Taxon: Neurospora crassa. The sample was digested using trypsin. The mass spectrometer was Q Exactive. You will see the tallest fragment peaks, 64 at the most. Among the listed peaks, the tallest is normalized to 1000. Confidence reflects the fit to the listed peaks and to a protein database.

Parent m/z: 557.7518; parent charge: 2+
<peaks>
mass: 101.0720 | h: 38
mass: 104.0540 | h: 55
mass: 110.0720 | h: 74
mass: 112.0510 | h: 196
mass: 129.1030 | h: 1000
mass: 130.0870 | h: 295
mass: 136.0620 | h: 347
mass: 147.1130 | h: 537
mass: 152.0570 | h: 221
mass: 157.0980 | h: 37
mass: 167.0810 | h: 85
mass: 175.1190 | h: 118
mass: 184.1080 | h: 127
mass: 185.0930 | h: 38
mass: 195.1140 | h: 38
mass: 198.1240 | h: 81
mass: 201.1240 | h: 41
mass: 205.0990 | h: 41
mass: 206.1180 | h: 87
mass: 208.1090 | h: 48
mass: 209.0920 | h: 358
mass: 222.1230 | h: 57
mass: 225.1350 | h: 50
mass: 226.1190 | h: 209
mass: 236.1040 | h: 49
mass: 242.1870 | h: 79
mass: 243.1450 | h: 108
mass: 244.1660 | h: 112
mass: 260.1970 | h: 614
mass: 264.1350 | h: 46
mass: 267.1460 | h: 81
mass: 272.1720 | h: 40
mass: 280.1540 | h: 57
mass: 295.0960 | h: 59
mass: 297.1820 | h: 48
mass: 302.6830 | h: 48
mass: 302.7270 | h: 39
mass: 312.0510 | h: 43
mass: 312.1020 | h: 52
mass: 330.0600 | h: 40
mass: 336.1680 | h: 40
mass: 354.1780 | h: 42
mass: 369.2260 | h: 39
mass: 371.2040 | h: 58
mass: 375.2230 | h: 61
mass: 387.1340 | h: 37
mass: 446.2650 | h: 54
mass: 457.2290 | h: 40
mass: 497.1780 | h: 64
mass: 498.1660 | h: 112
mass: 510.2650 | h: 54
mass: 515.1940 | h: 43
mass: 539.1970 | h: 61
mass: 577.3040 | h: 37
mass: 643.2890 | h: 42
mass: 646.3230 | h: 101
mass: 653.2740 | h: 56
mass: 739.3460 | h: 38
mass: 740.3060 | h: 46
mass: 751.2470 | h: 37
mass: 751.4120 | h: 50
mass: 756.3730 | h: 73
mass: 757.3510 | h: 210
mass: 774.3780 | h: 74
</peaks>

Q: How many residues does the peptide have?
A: Peptide length = 9 residues.

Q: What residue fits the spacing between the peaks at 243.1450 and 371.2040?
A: The separation is 128.0590, consistent with glutamine (Q) at residue mass 128.0586.

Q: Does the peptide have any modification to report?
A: Yep: phosphorylation on S4.

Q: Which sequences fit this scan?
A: NKQS(+79.97)MADLK (99%)

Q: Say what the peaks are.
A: 129.10 [y1-18], 260.20 [y2], 147.11 [y1], 130.09 [y1-17], 226.12 [b2-17], 243.15 [b2], 646.32 [y6-98], 242.19 [y2-18], 774.38 [y7-98], 375.22 [y3], 371.20 [b3], 104.05 [M immonium], 446.27 [y4], 225.14 [b2-18], 354.18 [b3-17], 101.07 [Q immonium], 577.30 [y5]

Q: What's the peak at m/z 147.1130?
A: m/z 147.1130 is due to y1, that is, the last residue (K), charge 1+.